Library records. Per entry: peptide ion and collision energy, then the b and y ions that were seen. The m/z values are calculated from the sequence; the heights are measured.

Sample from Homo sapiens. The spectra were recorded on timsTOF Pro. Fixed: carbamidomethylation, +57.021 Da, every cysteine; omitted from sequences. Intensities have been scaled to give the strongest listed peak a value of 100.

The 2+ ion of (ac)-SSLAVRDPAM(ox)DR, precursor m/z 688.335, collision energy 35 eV
<pre>
ion at 290.146, 49 [y2]
ion at 330.166, 65 [b3]
ion at 401.203, 39 [b4]
ion at 508.218, 45 [y4]
ion at 605.271, 52 [y5]
ion at 720.298, 31 [y6]
ion at 771.400, 100 [b7]
ion at 939.489, 27 [b9]
ion at 1201.552, 7 [b11]
</pre>

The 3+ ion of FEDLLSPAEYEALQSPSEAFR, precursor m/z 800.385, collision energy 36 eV
<pre>
ion at 392.145, 36 [b3]
ion at 393.224, 38 [y3]
ion at 505.229, 39 [b4]
ion at 609.299, 9 [y5]
ion at 618.313, 32 [b5]
ion at 699.338, 51 [y12²⁺]
ion at 705.345, 7 [b6]
ion at 706.352, 100 [y6]
ion at 793.384, 59 [y7]
ion at 799.378, 47 [y14²⁺]
ion at 847.905, 37 [y15²⁺]
ion at 873.435, 29 [b8]
ion at 891.421, 19 [y16²⁺]
ion at 921.442, 77 [y8]
ion at 1002.478, 51 [b9]
ion at 1034.526, 22 [y9]
ion at 1105.564, 7 [y10]
ion at 1234.606, 7 [y11]
</pre>

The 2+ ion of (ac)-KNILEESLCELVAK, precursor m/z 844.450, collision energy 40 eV
<pre>
ion at 218.150, 51 [y2]
ion at 285.156, 64 [b2]
ion at 317.218, 27 [y3]
ion at 398.240, 45 [b3]
ion at 430.302, 34 [y4]
ion at 511.324, 100 [b4]
ion at 559.345, 22 [y5]
ion at 640.366, 31 [b5]
ion at 719.376, 8 [y6]
ion at 769.409, 36 [b6]
ion at 832.460, 24 [y7]
ion at 856.441, 41 [b7]
ion at 919.492, 34 [y8]
ion at 969.525, 22 [b8]
ion at 1048.534, 28 [y9]
ion at 1177.577, 24 [y10]
ion at 1258.598, 36 [b10]
ion at 1290.661, 35 [y11]
ion at 1371.682, 5 [b11]
ion at 1403.745, 13 [y12]
ion at 1470.751, 35 [b12]
</pre>

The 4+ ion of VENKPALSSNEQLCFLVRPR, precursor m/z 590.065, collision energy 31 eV
<pre>
ion at 229.118, 33 [b2]
ion at 272.172, 25 [y2]
ion at 320.716, 4 [y5²⁺]
ion at 343.161, 32 [b3]
ion at 394.250, 31 [y6²⁺]
ion at 420.235, 10 [b8²⁺]
ion at 428.273, 16 [y3]
ion at 471.256, 50 [b4]
ion at 474.266, 36 [y7²⁺]
ion at 527.341, 26 [y4]
ion at 530.808, 100 [y8²⁺]
ion at 585.293, 22 [b11²⁺]
ion at 594.837, 43 [y9²⁺]
ion at 639.346, 27 [b6]
ion at 640.425, 21 [y5]
ion at 659.358, 22 [y10²⁺]
ion at 716.380, 28 [y11²⁺]
ion at 752.430, 28 [b7]
ion at 759.896, 33 [y12²⁺]
ion at 785.880, 4 [b14²⁺]
ion at 787.494, 20 [y6]
ion at 803.412, 46 [y13²⁺]
ion at 839.462, 28 [b8]
ion at 859.954, 23 [y14²⁺]
ion at 895.473, 61 [y15²⁺]
ion at 926.494, 8 [b9]
ion at 943.999, 32 [y16²⁺]
ion at 947.524, 4 [y7]
ion at 1008.046, 29 [y17²⁺]
ion at 1040.537, 18 [b10]
ion at 1060.608, 8 [y8]
ion at 1297.638, 4 [b12]
</pre>

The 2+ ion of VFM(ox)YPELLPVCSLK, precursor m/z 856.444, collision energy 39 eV
<pre>
ion at 247.144, 29 [b2]
ion at 260.197, 21 [y2]
ion at 347.229, 85 [y3]
ion at 394.180, 100 [b3]
ion at 507.260, 36 [y4]
ion at 557.243, 74 [b4]
ion at 606.328, 64 [y5]
ion at 654.296, 21 [b5]
ion at 703.381, 66 [y6]
ion at 816.465, 46 [y7]
ion at 896.422, 36 [b7]
ion at 929.549, 71 [y8]
ion at 1009.506, 32 [b8]
ion at 1058.591, 43 [y9]
ion at 1155.644, 76 [y10]
ion at 1318.708, 9 [y11]
ion at 1465.743, 46 [y12]
</pre>

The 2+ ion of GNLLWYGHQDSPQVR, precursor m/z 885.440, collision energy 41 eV
<pre>
ion at 274.187, 72 [y2]
ion at 285.156, 67 [b3]
ion at 398.240, 100 [b4]
ion at 499.299, 58 [y4]
ion at 586.331, 79 [y5]
ion at 701.358, 53 [y6]
ion at 747.382, 13 [b6]
ion at 804.404, 14 [b7]
ion at 829.416, 68 [y7]
ion at 966.475, 13 [y8]
ion at 1023.497, 71 [y9]
ion at 1069.521, 13 [b9]
ion at 1186.560, 91 [y10]
ion at 1372.639, 62 [y11]
</pre>

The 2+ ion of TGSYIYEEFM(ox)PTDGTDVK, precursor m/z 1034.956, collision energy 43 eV
<pre>
ion at 246.181, 42 [y2]
ion at 409.172, 100 [b4]
ion at 519.277, 67 [y5]
ion at 522.256, 59 [b5]
ion at 634.304, 20 [y6]
ion at 685.319, 40 [b6]
ion at 735.352, 31 [y7]
ion at 814.362, 19 [b7]
ion at 832.405, 57 [y8]
ion at 943.404, 9 [b8]
ion at 979.440, 24 [y9]
ion at 1090.473, 32 [b9]
ion at 1255.551, 57 [y11]
ion at 1384.594, 15 [y12]
ion at 1547.657, 20 [y13]
ion at 1550.635, 15 [b13]
ion at 1660.741, 18 [y14]
</pre>

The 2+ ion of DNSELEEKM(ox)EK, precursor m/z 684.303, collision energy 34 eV
<pre>
ion at 423.191, 35 [y3]
ion at 446.152, 89 [b4]
ion at 551.286, 100 [y4]
ion at 559.236, 45 [b5]
ion at 680.328, 37 [y5]
ion at 922.455, 92 [y7]
ion at 1051.498, 45 [y8]
</pre>

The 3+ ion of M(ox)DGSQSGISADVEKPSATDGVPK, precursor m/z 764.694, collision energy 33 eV
<pre>
ion at 244.166, 47 [y2]
ion at 258.145, 34 [y5²⁺]
ion at 263.070, 33 [b2]
ion at 320.091, 26 [b3]
ion at 400.255, 42 [y4]
ion at 407.123, 59 [b4]
ion at 500.277, 28 [y10²⁺]
ion at 515.282, 6 [y5]
ion at 535.182, 23 [b5]
ion at 614.333, 28 [y12²⁺]
ion at 622.214, 42 [b6]
ion at 671.846, 38 [y13²⁺]
ion at 679.235, 11 [b7]
ion at 687.367, 29 [y7]
ion at 707.365, 35 [y14²⁺]
ion at 750.881, 32 [y15²⁺]
ion at 774.399, 33 [y8]
ion at 792.319, 25 [b8]
ion at 835.933, 35 [y17²⁺]
ion at 871.452, 36 [y9]
ion at 879.449, 100 [y18²⁺]
ion at 943.479, 38 [y19²⁺]
ion at 950.388, 19 [b10]
ion at 975.423, 30 [b20²⁺]
ion at 986.995, 22 [y20²⁺]
ion at 1015.505, 14 [y21²⁺]
ion at 1065.415, 31 [b11]
ion at 1073.019, 32 [y22²⁺]
ion at 1073.484, 17 [b22²⁺]
ion at 1128.589, 18 [y11]
ion at 1164.484, 6 [b12]
ion at 1227.658, 11 [y12]
ion at 1293.526, 12 [b13]
ion at 1342.685, 10 [y13]
ion at 1413.722, 6 [y14]
</pre>